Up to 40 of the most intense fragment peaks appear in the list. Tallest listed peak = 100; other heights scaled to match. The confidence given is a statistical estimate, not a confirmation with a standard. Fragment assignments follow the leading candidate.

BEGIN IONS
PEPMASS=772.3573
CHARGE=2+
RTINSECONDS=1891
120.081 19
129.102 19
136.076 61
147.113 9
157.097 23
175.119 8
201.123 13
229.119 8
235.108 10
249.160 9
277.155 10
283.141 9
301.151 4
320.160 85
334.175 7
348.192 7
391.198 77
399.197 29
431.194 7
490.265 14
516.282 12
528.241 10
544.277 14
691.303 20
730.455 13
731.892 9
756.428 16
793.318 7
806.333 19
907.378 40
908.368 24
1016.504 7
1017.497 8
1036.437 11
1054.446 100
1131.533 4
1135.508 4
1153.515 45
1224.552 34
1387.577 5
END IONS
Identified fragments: [(147.113, "y1 +K"), (399.197, "y3 +HD"), (528.241, "y4 +E"), (691.303, "y5 +Y"), (806.333, "y6 +D"), (907.378, "y7 +T"), (1054.446, "y8 +F"), (1153.515, "y9 +V"), (1224.552, "y10 +A"), (157.097, "b1 +(+43.01)-L"), (320.160, "b2 +Y"), (391.198, "b3 +A"), (490.265, "b4 +V"), (1036.437, "y8-H2O"), (1135.508, "y9-H2O"), (129.102, "a1"), (235.108, "int(YA)"), (334.175, "int(YAV)"), (348.192, "int(VFT)"), (120.081, "imm. F"), (136.076, "imm. Y")]
Interpretation: (+43.01)-LYAVFTDYEHDK
How sure: confident, 99%
Not ruled out: none
Precursor mass error: +0.6 ppm
Protein: Polyribonucleotide nucleotidyltransferase 1, mitochondrial (PNPT1, Q8TCS8)
Residues: 295-306
Order taken from the database: H10-D11

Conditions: The sample is from Homo sapiens. Sample details: run type: fraction series; strain: HEK293; material: cells; fraction: 04. Proteolysis: trypsin. Fragmentation = HCD.